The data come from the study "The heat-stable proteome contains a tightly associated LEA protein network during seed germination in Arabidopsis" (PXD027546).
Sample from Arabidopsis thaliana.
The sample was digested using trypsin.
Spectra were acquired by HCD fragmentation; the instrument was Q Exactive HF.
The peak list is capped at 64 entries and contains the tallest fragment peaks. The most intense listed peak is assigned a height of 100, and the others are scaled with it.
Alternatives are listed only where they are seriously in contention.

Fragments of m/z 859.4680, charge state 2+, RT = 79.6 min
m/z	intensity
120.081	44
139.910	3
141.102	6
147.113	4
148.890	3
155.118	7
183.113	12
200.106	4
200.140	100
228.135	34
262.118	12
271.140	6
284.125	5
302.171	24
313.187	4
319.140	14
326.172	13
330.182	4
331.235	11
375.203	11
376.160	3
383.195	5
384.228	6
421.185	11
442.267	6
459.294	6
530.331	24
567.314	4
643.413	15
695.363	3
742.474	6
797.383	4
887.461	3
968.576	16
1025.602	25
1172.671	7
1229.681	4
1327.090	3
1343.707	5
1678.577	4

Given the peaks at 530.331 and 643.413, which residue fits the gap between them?
The gap comes to 113.082. The residue that fits is leucine or isoleucine (L/I), residue mass 113.084.

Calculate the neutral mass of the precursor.
1716.921 Da, from (m/z − 1.00728) × 2.

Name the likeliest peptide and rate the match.
NIFNGFGPEVIAQALK, near certain

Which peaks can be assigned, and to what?
* 120.08 = immonium F
* 147.11 = y1
* 200.14 = a2
* 228.14 = b2
* 262.12 = int. FN
* 271.14 = int. AQA
* 284.13 = int. GPE
* 313.19 = int. IAQ
* 319.14 = int. FNG
* 326.17 = int. PEV
* 331.24 = y3
* 375.20 = b3
* 376.16 = int. NGFG
* 383.20 = int. GPEV
* 442.27 = y4-NH3
* 459.29 = y4
* 530.33 = y5
* 643.41 = y6
* 742.47 = y7
* 968.58 = y9
* 1025.60 = y10
* 1172.67 = y11
* 1229.68 = y12

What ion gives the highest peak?
The identity of the m/z 200.140 peak is a2: the first 2 residues (NI), charge 1+, minus CO.

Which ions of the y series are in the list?
y1, y3, y4, y5, y6, y7, y9, y10, y11 and y12.

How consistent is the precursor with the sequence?
Error +0.9 ppm vs. calculated m/z 859.4672.

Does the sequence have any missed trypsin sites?
Count: 0.